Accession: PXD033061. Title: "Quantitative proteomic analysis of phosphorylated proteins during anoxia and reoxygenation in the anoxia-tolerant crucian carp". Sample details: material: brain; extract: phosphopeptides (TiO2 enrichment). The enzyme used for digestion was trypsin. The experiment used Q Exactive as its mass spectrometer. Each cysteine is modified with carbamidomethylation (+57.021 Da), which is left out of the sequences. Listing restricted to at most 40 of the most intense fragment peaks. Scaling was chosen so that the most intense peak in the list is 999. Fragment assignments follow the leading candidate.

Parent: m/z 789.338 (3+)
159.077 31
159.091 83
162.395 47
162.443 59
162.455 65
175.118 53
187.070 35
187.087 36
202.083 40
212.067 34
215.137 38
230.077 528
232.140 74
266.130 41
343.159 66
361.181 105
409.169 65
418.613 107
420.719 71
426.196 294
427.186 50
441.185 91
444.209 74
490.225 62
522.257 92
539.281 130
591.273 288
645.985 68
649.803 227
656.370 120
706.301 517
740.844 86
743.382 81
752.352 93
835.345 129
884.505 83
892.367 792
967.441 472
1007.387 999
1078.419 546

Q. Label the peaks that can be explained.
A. 175.118 y1, 232.140 y2, 361.181 y3, 490.225 y4, 591.273 y5, 706.301 y6, 835.345 y7, 892.367 y8, 1007.387 y9, 1078.419 y10, 230.077 b2, 343.159 b3, 444.209 b4, 743.382 b6, 409.169 y7-H2O^2, 212.067 b2-H2O, 426.196 b4-H2O, 427.186 b4-NH3, 539.281 b5-H2O, 202.083 a2, 159.077 int(AD-CO), 187.070 int(AD), 215.137 int(LT), 159.091 imm W

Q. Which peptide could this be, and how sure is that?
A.
1. DNLTLWTSDNQADGEDTEEGR [confident]

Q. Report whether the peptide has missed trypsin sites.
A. None present.

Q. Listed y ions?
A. y1, y2, y3, y4, y5, y6, y7, y8, y9 and y10.